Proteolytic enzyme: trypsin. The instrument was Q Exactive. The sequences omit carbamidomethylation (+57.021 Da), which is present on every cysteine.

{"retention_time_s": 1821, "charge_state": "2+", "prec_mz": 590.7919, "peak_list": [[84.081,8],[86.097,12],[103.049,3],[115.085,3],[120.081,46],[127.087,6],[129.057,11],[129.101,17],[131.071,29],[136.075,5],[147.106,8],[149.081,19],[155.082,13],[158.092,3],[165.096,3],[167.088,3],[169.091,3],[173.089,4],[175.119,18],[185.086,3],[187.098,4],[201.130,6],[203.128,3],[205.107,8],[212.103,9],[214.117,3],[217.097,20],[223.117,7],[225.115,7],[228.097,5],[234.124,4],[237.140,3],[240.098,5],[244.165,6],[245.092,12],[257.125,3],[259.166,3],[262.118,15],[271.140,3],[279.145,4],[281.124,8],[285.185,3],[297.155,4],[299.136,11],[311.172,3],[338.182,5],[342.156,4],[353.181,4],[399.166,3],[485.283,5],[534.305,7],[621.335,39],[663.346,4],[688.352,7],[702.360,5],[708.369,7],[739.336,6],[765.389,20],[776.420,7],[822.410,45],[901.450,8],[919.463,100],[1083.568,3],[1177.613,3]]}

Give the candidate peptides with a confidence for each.
#1 FNPGGSPSYVR | confident

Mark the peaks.
120.081 immonium F | 127.087 internal PG-CO | 136.075 immonium Y | 155.082 internal PG | 158.092 y1-NH3 | 175.119 y1 | 212.103 internal NP | 234.124 a2 | 245.092 b2-NH3 | 262.118 b2 | 299.136 internal PGGS | 311.172 y5++ | 399.166 b4-NH3 | 621.335 y5 | 708.369 y6 | 765.389 y7 | 822.410 y8 | 901.450 y9-H2O | 919.463 y9

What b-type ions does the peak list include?
b2.

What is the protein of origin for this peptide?
phospholipid:diacylglycerol acyltransferase (LOC112275614, A0A2K1L2C7, Physcomitrium patens), residues 617 to 627 (not unique: other genes encoding it, 2).